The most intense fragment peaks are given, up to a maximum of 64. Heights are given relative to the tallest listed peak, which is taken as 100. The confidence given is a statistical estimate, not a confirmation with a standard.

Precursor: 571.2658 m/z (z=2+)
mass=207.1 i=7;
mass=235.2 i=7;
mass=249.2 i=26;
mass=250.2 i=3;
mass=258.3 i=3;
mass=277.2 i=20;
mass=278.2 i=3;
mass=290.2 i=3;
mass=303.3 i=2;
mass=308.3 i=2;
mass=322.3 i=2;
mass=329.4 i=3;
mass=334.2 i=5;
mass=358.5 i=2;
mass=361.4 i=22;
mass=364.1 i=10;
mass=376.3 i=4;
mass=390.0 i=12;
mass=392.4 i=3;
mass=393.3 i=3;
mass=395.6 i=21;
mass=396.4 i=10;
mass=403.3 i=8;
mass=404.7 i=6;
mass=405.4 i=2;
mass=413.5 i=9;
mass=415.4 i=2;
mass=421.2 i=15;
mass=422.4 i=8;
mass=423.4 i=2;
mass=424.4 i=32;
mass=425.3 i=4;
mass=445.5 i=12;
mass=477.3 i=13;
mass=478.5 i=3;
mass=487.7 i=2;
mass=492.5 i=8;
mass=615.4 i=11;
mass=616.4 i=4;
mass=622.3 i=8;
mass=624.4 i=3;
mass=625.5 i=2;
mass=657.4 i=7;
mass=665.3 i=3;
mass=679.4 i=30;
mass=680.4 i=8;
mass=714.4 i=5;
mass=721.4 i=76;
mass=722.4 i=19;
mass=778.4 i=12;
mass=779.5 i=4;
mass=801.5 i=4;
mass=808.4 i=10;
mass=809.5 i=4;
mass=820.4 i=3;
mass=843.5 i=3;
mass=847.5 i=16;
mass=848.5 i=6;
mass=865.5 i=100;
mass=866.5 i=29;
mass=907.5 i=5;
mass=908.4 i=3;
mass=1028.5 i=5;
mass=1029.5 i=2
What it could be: {"IYGSPM(+15.99)SSAGR": 0.90}
Elemental formula: C47H76N14O17S; Calculated mass: 1140.5234 Da; Mass error: -5.5 ppm; Bonds covered: 7 of 10; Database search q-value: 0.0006; Measured neutral mass: 1140.517 Da
Assigned peaks:
865.5,y9
721.4,y7
424.4,y9-H2O 2+
866.5,y9 M+1
249.2,a2
361.4,y7 2+
277.2,b2
722.4,y7 M+1
847.5,y9-H2O
421.2,b4
477.3,y5
808.4,y8
403.3,b4-H2O
1028.5,y10
334.2,b3
809.5,y8 M+1
624.4,y6
478.5,y5 M+1
1029.5,y10 M+1
303.3,y3

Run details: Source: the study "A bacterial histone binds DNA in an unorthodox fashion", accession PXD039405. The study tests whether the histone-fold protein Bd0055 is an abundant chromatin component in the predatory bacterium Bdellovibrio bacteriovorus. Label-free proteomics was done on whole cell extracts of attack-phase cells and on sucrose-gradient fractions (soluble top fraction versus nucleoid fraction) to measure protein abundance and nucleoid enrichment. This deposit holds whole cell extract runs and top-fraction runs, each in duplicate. Recorded for this sample: organism: Bdellovibrio bacteriovorus; material: cells; extract: sucrose gradient top fraction (soluble cytosolic proteins); method: LTQ Orbitrap Velos, CID, 120 min stepped gradient. Protease used: trypsin. Frag. method: CID. Fragment masses are of low resolution, good to about 0.5 m/z.